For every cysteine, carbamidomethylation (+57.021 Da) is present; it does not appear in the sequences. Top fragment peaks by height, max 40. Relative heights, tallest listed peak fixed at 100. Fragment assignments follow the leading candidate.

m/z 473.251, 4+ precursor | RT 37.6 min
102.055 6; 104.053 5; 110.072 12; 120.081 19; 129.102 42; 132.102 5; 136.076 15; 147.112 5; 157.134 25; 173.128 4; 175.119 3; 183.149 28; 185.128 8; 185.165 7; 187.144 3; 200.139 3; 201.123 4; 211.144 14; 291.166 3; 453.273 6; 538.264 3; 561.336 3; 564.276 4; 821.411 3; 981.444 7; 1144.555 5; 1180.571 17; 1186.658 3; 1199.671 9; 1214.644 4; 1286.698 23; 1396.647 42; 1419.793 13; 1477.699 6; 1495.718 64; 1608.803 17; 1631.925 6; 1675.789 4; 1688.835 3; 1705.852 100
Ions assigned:
147.112	y1
291.166	y3
564.276	y5
821.411	y7
981.444	y8
1180.571	y10
1396.647	y12
1495.718	y13
1608.803	y14
1705.852	y15
185.128	b2
129.102	y1-H2O
1477.699	y13-H2O
1688.835	y15-NH3
157.134	a2
183.149	int. LP-CO
200.139	int. AK
211.144	int. LP
102.055	immonium E
First choice: ALPIVSEAKCKESWGSK
P(correct): 99%
Elemental formula: C83H136N22O26S | Backbone bonds with an ion: 10 of 16 | Taxon: Mus musculus | Measured neutral mass: 1888.975 Da

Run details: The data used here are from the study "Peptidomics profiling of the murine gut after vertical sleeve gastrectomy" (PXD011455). The sample was taken from Mus musculus. The study asks whether raised plasma GLP-1 and PYY after bariatric surgery come from changes in gut hormone production. Peptides were profiled in stomach, intestinal regions and pancreas of mice after vertical sleeve gastrectomy or sham surgery. Protease digestion: not performed. MS used: Q Exactive.